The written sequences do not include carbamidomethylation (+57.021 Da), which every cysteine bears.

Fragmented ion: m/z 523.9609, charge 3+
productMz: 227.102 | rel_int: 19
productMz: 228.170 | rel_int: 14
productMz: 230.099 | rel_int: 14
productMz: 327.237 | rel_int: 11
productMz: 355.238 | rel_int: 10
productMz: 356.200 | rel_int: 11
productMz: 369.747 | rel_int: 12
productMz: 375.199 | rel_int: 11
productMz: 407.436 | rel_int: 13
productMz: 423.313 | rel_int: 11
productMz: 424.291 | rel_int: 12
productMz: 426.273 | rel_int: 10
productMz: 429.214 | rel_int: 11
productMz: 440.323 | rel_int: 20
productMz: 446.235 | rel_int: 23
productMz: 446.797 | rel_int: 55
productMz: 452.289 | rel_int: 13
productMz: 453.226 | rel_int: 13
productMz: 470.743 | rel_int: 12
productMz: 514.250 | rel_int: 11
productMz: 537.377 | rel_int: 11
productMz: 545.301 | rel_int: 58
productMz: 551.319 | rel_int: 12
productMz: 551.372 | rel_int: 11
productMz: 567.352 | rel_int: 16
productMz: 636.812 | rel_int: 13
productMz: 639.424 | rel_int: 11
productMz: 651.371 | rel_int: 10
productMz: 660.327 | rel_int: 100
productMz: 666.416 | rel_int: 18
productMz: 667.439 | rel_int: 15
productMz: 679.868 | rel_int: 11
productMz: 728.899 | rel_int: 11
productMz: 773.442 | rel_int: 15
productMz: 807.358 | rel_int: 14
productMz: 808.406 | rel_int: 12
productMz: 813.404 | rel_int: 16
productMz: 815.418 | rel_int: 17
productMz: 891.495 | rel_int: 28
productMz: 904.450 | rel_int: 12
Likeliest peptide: LVKVPEPFDVAEAR
Confidence in the match: almost certain, 99%
Mods: none
Elemental formula: C72H116N18O21
Precursor mass error: +2.9 ppm
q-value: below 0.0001
Source protein: beta-N-acetylhexosaminidase (CCNA_02085, A0A0H3C9G9)
Peak assignments: y3+ 375.199 | y4+ 446.235 | y5+ 545.301 | y6+ 660.327 | y8+ 904.450 | y13++ 728.899 | b4+ 440.323 | b5+ 537.377 | b6+ 666.416 | y4-NH3+ 429.214 | internal VKV 327.237 | internal VKVP 424.291

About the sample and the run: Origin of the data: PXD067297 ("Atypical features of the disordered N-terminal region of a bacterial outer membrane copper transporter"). Sample source (organism): Caulobacter vibrioides NA1000. Sample conditions: strain: NA1000; medium: PYE. Digest: trypsin. Spectrometer: timsTOF Pro.